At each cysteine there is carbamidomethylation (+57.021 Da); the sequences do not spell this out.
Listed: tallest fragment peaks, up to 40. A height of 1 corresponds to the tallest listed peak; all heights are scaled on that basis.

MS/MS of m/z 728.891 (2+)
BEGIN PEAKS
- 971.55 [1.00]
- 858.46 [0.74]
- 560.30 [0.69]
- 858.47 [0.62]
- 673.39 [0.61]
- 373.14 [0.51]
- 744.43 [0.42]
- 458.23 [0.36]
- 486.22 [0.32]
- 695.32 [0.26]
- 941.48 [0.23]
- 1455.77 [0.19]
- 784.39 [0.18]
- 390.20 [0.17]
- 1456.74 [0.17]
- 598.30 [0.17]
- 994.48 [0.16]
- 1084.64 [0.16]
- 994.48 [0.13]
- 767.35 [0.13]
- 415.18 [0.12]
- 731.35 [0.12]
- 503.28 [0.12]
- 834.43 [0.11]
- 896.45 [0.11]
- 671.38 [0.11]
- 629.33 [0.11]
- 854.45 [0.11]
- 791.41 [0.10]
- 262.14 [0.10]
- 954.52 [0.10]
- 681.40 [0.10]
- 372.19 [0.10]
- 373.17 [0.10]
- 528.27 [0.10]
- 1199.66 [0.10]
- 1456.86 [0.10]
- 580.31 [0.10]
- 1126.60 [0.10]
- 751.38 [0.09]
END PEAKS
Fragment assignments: 262.14 = y2 | 372.19 = y3-H2O | 373.14 = b4 | 373.17 = y3-NH3 | 390.20 = y3 | 415.18 = int ADDI | 458.23 = a5 | 486.22 = b5 | 503.28 = y4 | 560.30 = y5 | 673.39 = y6 | 744.43 = y7 | 767.35 = b8-NH3 | 784.39 = b8 | 858.47 = y8 | 954.52 = y9-NH3 | 971.55 = y9 | 1084.64 = y10 | 1199.66 = y11
Top candidate: AADDILNALGIQDK (99%)
Monoisotopic mass: 1455.7569 Da
Matched intensity: 64%
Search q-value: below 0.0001

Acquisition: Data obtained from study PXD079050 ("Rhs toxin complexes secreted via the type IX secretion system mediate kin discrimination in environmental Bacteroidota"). This sample is of Chryseobacterium nematophagum origin. The sample: material: culture supernatant (secreted proteins); time: overnight culture; extract: TCA precipitation. Protease for the digest: trypsin. Run on timsTOF HT.